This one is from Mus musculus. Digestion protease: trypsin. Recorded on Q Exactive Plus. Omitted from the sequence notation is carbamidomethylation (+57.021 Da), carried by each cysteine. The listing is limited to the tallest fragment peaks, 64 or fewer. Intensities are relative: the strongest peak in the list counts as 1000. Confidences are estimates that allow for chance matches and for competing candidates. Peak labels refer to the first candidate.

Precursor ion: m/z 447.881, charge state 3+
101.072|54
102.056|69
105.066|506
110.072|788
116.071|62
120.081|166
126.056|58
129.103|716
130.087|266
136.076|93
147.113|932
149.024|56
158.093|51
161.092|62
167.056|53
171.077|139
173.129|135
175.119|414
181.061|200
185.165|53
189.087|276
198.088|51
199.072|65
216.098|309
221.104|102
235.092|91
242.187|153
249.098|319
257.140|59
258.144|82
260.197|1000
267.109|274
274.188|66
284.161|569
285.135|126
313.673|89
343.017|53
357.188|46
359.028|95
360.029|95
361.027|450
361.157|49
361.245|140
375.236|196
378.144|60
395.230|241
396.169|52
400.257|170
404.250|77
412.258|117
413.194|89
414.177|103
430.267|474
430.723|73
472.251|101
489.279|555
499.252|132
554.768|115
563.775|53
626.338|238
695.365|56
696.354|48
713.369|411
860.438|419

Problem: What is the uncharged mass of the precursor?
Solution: By the relation M = (m/z − 1.00728) × 3, M is 1340.621 Da.

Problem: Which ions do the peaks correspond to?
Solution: 175.12: y1, 274.19: y2, 375.24: y3, 489.28: y4, 626.34: y5, 313.67: y5^2+, 713.37: y6, 357.19: y6^2+, 860.44: y7, 430.72: y7^2+, 499.25: y8^2+, 563.78: y9^2+, 216.10: b2, 158.09: y1-NH3, 472.25: y4-NH3, 695.37: y6-H2O, 554.77: y9-H2O^2+, 198.09: b2-H2O, 199.07: b2-NH3, 396.17: internal EHF-H2O, 414.18: internal EHF, 101.07: imm. Q, 102.06: imm. E, 110.07: imm. H, 120.08: imm. F

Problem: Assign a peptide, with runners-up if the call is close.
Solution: SQEHFSHNTVR
Estimated confidence: near certain, 99%

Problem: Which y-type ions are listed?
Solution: y1, y2, y3, y4, y5, y6, y7, y8 and y9.

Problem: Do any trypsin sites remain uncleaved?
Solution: Count: 0.

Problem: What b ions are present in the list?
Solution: b2.